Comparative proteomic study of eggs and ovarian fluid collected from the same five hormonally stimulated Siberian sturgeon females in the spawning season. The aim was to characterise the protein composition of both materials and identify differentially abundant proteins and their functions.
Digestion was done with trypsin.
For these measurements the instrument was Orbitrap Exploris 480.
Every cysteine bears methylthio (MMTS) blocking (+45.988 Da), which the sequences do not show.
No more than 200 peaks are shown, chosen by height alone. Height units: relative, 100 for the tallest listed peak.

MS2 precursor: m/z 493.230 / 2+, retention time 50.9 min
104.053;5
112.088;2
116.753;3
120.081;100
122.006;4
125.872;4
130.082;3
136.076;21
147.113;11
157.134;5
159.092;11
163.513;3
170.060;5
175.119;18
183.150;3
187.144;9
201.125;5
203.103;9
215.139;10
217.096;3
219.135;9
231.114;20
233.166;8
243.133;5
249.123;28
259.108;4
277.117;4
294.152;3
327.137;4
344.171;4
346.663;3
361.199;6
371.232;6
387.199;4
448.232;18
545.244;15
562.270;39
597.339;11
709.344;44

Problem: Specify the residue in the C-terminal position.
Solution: That is arginine (R).

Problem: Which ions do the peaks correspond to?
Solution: imm R-NH3 (112.088); imm F (120.081); imm W (159.092); y1+ (175.119); a2+ (249.123); b2-H2O+ (259.108); b2+ (277.117); y2-NH3+ (344.171); y5-NH3++ (346.663); y2+ (361.199); y3+ (448.232); y4-NH3+ (545.244); y4+ (562.270); y5+ (709.344)

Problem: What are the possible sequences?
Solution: EFFNSWR
Estimated probability: 99%